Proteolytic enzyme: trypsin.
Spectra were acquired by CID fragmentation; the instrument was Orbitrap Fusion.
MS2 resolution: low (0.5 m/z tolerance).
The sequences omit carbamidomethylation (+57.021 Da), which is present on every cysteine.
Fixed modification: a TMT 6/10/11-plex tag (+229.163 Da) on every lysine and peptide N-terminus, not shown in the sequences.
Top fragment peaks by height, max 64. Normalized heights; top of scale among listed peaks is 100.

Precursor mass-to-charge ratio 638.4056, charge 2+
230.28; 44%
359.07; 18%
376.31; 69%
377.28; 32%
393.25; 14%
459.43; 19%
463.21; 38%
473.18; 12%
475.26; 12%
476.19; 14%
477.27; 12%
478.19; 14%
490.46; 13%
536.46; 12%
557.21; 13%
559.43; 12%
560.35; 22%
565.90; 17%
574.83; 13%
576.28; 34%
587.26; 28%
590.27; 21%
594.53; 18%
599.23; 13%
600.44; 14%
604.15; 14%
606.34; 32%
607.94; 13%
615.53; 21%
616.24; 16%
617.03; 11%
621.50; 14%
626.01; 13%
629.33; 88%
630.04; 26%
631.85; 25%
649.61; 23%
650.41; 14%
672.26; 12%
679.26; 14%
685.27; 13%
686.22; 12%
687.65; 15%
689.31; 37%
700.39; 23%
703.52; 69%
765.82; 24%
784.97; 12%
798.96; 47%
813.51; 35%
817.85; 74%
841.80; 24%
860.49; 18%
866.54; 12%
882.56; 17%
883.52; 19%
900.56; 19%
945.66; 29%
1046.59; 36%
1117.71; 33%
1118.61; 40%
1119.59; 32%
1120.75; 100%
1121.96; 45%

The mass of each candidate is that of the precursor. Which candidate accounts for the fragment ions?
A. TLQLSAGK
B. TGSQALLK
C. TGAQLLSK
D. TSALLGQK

It is C, TGAQLLSK.

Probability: 99%
Annotated peaks:
y1	376.31
b3	459.43
y2	463.21
y3	576.28
b4	587.26
precursor-18^2	629.33
y4	689.31
b5	700.39
b6	813.51
y5	817.85
b7-18	882.56
b7-17	883.52
b7	900.56
y7	945.66